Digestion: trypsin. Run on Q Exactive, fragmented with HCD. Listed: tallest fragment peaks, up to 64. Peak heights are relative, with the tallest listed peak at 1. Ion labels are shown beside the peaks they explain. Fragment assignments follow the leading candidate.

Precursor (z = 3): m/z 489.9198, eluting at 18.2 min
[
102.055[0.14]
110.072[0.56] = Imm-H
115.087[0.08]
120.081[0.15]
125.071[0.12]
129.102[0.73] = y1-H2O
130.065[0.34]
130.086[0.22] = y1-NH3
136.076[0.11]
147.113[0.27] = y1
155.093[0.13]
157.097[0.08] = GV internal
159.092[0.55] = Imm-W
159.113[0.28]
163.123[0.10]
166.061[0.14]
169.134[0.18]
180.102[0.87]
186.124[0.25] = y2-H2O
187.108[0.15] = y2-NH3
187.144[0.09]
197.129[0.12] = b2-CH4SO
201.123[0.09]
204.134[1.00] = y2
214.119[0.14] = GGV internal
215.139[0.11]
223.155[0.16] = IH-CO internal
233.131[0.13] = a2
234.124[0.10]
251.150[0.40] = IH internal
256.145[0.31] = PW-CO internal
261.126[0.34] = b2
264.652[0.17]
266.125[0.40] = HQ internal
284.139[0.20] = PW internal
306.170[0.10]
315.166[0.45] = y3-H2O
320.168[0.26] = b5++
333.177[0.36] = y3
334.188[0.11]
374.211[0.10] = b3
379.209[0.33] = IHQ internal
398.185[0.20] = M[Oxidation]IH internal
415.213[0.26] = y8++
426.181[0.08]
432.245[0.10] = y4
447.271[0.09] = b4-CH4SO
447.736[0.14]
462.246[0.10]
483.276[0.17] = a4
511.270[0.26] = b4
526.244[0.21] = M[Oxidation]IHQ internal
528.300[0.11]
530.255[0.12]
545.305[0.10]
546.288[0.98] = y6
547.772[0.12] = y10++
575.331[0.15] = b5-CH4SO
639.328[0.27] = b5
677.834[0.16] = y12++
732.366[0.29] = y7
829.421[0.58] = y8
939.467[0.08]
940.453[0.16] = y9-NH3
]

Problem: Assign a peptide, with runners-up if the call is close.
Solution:
* IM[Oxidation]IHQPWGGVQ[Deamidated]GK, 99%

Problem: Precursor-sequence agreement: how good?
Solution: Using the theoretical m/z of 489.9186, one obtains an error of +2.4 ppm.

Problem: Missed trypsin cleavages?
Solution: None.